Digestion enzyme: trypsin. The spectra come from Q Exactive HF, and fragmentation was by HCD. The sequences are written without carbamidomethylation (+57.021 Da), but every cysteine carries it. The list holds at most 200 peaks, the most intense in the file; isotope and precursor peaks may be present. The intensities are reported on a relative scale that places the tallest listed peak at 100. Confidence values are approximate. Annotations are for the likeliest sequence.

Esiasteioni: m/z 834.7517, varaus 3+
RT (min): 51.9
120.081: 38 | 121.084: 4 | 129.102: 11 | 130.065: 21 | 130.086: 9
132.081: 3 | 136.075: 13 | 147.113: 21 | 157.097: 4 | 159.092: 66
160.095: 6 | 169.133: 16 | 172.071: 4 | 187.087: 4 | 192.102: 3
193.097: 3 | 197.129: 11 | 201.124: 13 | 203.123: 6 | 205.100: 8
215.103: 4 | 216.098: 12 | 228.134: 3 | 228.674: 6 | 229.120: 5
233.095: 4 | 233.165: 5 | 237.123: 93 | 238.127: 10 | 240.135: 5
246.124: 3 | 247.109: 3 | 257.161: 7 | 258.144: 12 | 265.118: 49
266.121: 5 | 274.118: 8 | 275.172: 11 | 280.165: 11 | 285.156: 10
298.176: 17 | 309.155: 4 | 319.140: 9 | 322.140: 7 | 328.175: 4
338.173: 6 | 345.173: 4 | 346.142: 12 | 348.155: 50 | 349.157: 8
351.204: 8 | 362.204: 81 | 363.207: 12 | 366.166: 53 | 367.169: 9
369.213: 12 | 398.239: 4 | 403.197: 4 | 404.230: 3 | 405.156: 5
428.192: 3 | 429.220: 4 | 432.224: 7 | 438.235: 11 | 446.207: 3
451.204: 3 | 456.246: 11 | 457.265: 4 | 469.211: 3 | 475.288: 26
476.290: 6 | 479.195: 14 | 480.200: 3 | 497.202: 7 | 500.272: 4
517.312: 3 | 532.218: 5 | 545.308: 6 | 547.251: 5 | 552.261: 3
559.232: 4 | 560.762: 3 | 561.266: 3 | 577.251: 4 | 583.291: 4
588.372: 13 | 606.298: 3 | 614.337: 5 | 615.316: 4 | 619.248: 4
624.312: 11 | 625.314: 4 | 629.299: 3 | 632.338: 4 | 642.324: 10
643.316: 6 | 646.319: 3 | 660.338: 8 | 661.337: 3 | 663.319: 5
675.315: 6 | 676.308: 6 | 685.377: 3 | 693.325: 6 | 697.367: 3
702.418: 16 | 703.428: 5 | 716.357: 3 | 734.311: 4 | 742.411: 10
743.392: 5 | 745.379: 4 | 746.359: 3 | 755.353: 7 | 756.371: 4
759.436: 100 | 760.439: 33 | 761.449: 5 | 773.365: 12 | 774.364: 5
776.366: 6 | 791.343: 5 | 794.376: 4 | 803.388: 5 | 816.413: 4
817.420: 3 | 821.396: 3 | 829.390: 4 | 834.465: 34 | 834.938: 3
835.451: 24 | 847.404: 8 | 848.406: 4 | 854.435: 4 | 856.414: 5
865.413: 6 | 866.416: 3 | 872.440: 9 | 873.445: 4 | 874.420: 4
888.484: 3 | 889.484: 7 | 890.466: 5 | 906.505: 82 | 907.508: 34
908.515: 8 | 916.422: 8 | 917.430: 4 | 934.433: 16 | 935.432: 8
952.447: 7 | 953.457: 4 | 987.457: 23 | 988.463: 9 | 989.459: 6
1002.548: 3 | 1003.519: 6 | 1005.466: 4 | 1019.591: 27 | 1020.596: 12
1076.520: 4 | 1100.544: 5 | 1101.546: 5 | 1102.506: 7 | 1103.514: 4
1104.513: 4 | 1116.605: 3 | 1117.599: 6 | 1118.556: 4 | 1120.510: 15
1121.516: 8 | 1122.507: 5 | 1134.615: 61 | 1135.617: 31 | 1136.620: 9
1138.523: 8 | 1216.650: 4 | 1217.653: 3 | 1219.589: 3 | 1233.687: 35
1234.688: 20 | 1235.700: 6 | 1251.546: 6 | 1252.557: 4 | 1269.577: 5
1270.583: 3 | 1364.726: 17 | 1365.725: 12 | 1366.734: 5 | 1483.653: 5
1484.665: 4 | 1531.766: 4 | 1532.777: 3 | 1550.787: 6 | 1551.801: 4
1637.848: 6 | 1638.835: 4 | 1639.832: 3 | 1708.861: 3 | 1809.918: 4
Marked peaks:
* 147.113 = y1
* 275.172 = y2
* 362.204 = y3
* 475.288 = y4
* 588.372 = y5
* 702.418 = y6
* 759.436 = y7
* 906.505 = y8
* 1019.591 = y9
* 1134.615 = y10
* 1233.687 = y11
* 1364.726 = y12
* 1637.848 = y14
* 1708.861 = y15
* 1809.918 = y16
* 1003.519 = y18 2+
* 265.118 = b2
* 366.166 = b3
* 497.202 = b4
* 693.325 = b6
* 794.376 = b7
* 865.413 = b8
* 952.447 = b9
* 1138.523 = b10
* 1269.577 = b11
* 1483.653 = b13
* 129.102 = y1-H2O
* 130.086 = y1-NH3
* 257.161 = y2-H2O
* 258.144 = y2-NH3
* 345.173 = y3-NH3
* 742.411 = y7-NH3
* 889.484 = y8-NH3
* 1116.605 = y10-H2O
* 1117.599 = y10-NH3
* 1216.650 = y11-NH3
* 247.109 = b2-H2O
* 348.155 = b3-H2O
* 479.195 = b4-H2O
* 675.315 = b6-H2O
* 776.366 = b7-H2O
* 847.404 = b8-H2O
* 934.433 = b9-H2O
* 1120.510 = b10-H2O
* 1251.546 = b11-H2O
* 237.123 = a2
* 338.173 = a3
* 469.211 = a4
* 169.133 = internal-PV-CO
* 172.071 = internal-GN
* 197.129 = internal-PV
* 201.124 = internal-VT
* 205.100 = internal-TM-CO
* 215.103 = internal-VD
* 216.098 = internal-SQ
* 228.134 = internal-NL
* 229.120 = internal-DL
* 233.095 = internal-TM
* 246.124 = internal-SW-CO
* 274.118 = internal-SW
* 280.165 = internal-PVT-H2O
* 285.156 = internal-GNL
* 298.176 = internal-PVT
* 319.140 = internal-FGN
* 346.142 = internal-MVD
* 369.213 = internal-PVTA
* 398.239 = internal-GNLL
* 405.156 = internal-SWM
* 429.220 = internal-TMPV
* 432.224 = internal-LFGN
* 446.207 = internal-TASW
* 456.246 = internal-PVTAS
* 642.324 = internal-PVTASW
* 120.081 = immonium F
* 136.075 = immonium Y
* 159.092 = immonium W
* 121.084 = immonium F isotope
* 160.095 = immonium W isotope
* 238.127 = a2 isotope
* 266.121 = b2 isotope
* 349.157 = b3-H2O isotope
* 363.207 = y3 isotope
* 367.169 = b3 isotope
* 476.290 = y4 isotope
* 480.200 = b4-H2O isotope
* 760.439 = y7 isotope
* 761.449 = y7 2nd isotope
* 848.406 = b8-H2O isotope
* 866.416 = b8 isotope
* 907.508 = y8 isotope
* 908.515 = y8 2nd isotope
* 935.432 = b9-H2O isotope
* 953.457 = b9 isotope
* 1020.596 = y9 isotope
* 1121.516 = b10-H2O isotope
* 1135.617 = y10 isotope
* 1136.620 = y10 2nd isotope
* 1217.653 = y11-NH3 isotope
* 1234.688 = y11 isotope
* 1235.700 = y11 2nd isotope
* 1252.557 = b11-H2O isotope
* 1270.583 = b11 isotope
* 1365.725 = y12 isotope
* 1366.734 = y12 2nd isotope
* 1484.665 = b13 isotope
Interpretation: TYTMPVTASWMVDLFGNLLSQK
Estimated probability: 0.99
Calculated monoisotopic mass: 2501.2335 Da
Mass error: -0.1 ppm
Explained intensity: 75%
Residues whose order the peaks leave open: T1-Y2, P5-V6